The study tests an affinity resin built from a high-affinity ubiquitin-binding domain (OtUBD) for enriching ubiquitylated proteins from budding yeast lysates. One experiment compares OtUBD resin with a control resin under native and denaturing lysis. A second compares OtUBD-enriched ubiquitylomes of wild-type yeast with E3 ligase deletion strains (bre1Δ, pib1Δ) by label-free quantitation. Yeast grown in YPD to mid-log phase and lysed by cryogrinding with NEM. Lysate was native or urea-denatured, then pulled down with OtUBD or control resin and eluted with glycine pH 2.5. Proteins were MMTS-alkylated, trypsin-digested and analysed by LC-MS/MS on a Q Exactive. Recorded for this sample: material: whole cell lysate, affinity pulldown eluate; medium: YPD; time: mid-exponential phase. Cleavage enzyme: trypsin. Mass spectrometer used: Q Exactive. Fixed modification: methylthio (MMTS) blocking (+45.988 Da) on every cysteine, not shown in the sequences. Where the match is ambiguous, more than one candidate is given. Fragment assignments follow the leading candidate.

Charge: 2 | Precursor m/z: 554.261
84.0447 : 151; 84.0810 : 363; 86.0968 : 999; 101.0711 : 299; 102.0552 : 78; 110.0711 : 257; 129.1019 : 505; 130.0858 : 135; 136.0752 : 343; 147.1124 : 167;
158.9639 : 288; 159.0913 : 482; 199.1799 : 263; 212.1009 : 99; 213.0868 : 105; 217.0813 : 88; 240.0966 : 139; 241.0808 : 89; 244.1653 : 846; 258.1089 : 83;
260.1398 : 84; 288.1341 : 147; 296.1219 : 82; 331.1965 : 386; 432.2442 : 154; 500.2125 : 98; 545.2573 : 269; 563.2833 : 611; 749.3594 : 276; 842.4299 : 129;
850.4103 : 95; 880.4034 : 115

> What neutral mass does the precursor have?
1106.507 Da; that is (m/z − 1.00728) times 2.

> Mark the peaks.
84.04: E-H2O immonium | 84.08: K-NH3 immonium | 101.07: a1 | 102.06: E immonium | 129.10: y1-H2O | 130.09: y1-NH3 | 147.11: y1 | 159.09: W immonium | 240.10: b2-H2O | 241.08: b2-NH3 | 244.17: y2 | 258.11: b2 | 260.14: int. TW-CO | 288.13: int. TW | 331.20: y3 | 432.24: y4 | 545.26: p-H2O^2 | 563.28: y5 | 749.36: y6 | 850.41: y7

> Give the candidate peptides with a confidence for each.
QETWMTSPK [high]

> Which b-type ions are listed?
b2.